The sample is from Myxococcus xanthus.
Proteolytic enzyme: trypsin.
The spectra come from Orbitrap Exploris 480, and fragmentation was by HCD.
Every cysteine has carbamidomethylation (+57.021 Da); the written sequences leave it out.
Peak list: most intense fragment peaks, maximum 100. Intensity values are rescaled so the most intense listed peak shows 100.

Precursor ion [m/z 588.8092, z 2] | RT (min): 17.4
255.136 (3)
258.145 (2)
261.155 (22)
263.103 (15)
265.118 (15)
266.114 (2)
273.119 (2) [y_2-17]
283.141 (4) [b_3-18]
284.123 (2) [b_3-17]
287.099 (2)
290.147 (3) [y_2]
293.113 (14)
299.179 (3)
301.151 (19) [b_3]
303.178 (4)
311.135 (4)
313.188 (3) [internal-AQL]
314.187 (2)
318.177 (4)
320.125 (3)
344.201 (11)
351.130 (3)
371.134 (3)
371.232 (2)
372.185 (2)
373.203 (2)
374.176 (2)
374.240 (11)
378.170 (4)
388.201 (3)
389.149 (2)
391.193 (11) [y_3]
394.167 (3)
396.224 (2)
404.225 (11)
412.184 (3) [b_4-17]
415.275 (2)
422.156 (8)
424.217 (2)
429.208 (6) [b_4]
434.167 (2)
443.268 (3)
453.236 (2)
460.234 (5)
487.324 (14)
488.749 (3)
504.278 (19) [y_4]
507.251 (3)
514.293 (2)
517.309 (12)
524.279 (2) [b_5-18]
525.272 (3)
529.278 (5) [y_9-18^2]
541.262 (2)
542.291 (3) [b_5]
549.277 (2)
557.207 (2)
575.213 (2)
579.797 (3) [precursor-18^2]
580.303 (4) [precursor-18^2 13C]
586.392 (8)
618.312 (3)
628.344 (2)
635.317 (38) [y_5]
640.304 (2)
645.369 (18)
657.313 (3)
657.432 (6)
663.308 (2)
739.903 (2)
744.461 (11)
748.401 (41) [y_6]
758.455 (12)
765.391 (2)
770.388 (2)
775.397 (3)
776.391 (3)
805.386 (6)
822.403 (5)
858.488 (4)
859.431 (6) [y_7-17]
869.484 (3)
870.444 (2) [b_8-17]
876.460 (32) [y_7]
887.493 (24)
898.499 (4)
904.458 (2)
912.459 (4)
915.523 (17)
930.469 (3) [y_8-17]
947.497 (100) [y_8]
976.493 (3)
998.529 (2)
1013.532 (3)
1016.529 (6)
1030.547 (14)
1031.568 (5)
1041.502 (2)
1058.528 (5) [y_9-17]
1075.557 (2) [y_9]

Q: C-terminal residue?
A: Arginine, symbol R.

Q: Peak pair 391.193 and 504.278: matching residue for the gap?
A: That is a gap of 113.085, so it matches leucine or isoleucine (L/I) (residue mass 113.084).

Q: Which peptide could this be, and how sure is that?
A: TQAQLMLTDR (probable, 90%)

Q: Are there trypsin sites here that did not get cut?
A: No site was missed.

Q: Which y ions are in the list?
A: y2, y3, y4, y5, y6, y7, y8 and y9.

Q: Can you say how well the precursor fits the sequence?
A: Taking 588.8057 as the calculated m/z, the error equals +5.9 ppm.